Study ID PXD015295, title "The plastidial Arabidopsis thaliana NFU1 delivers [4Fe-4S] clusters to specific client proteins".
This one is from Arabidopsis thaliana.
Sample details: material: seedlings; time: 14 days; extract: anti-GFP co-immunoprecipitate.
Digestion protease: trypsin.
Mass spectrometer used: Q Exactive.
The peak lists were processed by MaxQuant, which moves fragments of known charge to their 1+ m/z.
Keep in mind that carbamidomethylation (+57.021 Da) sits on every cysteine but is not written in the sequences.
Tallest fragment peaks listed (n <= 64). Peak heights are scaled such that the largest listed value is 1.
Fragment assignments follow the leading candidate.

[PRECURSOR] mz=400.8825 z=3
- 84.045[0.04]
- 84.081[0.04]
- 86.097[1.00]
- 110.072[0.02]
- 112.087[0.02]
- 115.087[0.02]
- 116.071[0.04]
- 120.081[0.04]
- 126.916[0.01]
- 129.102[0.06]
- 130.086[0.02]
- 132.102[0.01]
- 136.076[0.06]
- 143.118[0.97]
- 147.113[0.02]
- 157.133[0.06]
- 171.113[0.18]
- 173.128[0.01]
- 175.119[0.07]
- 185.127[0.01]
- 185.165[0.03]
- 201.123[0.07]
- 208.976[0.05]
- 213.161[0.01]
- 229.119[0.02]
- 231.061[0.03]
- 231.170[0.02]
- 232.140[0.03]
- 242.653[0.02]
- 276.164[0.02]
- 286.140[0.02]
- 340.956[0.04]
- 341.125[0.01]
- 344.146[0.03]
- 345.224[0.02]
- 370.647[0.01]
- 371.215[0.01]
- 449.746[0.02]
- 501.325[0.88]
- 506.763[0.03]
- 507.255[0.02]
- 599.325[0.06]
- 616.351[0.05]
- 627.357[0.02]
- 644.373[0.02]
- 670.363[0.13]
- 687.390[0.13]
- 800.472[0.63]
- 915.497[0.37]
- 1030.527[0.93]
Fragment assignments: y1 +R (175.12), y2 +G (232.14), y4 +IR (501.33), y5 +D (616.35), y6 +A (687.39), y7 +I (800.47), y8 +D (915.50), y9 +D (1030.53), b2 +GL (171.11), b3 +D (286.14), y3-NH3 (371.22), y4-NH3^2 (242.65), y5-NH3 (599.33), y6-NH3 (670.36), y9-H2O^2 (506.76), y9-NH3^2 (507.26), a2 (143.12), IA-CO internal (157.13), IA internal (185.13), LD-CO internal (201.12), LD internal (229.12), DD internal (231.06), LDD internal (344.15), imm(L/I) (86.10), imm(R-NH3) (112.09)
Likeliest peptide: GLDDIADIRGR (confidence 99%)
Chemical formula: C49H85N17O18 | Calculated monoisotopic mass: 1199.6258 Da | Share of listed intensity explained: 90% | Bond coverage: 8 of 10 | Observed mass: 1199.626 Da